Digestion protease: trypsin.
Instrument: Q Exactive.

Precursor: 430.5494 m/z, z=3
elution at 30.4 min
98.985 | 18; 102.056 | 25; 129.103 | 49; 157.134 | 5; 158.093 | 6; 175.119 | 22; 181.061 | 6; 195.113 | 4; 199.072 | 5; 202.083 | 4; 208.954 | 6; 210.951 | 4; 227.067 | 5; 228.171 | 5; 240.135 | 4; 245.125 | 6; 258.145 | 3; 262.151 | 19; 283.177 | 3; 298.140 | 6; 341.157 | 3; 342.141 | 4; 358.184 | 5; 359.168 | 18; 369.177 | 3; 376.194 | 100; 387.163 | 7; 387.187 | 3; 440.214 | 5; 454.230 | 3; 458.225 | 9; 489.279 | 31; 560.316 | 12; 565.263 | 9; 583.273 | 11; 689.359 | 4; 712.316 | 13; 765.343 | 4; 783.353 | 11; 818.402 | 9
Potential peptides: {"EDVKEEAINSR": 0.99}
Chemical formula: C52H88N16O22
Monoisotopic mass: 1288.6259 Da
Precursor mass error: +0.4 ppm
Intensity explained: 70%
Backbone bonds with an ion: 7 of 10
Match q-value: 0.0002
Precursor neutral mass: 1288.626 Da
Residues whose order the peaks leave open: E1-K4
Fragment matches: a1 102.06, y1-NH3 158.09, y1 175.12, internal NS 202.08, b2-H2O 227.07, internal VK 228.17, internal KE-H2O 240.14, y2-NH3 245.13, internal KE 258.15, y2 262.15, y3-H2O 358.18, y3-NH3 359.17, internal KEE-H2O 369.18, y3 376.19, internal KEE 387.19, b4-H2O 454.23, internal KEEA 458.23, y4 489.28, y5 560.32, b5-H2O 583.27, y6 689.36, b6-H2O 712.32, b7-H2O 783.35, y7 818.40